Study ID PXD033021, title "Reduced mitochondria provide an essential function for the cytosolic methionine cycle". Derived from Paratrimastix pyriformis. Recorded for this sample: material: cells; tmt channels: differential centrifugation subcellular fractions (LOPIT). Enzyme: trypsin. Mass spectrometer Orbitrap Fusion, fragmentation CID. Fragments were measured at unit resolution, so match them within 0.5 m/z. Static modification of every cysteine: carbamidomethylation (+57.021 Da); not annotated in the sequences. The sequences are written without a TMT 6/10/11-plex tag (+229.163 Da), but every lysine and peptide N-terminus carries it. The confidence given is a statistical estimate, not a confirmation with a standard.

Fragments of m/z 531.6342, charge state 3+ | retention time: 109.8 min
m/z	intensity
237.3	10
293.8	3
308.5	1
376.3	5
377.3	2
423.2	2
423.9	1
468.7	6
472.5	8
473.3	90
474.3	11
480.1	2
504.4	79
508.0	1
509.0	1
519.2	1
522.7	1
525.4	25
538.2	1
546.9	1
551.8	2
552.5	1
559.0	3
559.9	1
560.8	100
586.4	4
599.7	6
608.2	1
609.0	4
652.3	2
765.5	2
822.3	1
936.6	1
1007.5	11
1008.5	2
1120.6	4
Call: CDFLGNALPK, very strong
Molecular formula: C66[13C]8H119N15[15N]2O19S; Calculated monoisotopic mass: 1591.8798 Da; Share of listed intensity explained: 90%; Bonds covered: 6 of 9; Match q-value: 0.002; Species: Paratrimastix pyriformis; Observed mass: 1591.881 Da; Order taken from the database: C1-F3, G5-N6
Fragment matches: 237.3: y2++ | 293.8: y3++ | 376.3: y1+ | 377.3: y1+ iso1 | 468.7: b6++ | 473.3: y2+ | 474.3: y2+ iso1 | 504.4: b7++ | 525.4: p-H2O+++ | 560.8: b8++ | 586.4: y3+ | 652.3: b3+ | 765.5: b4+ | 1007.5: b7+ | 1008.5: b7+ iso1 | 1120.6: b8+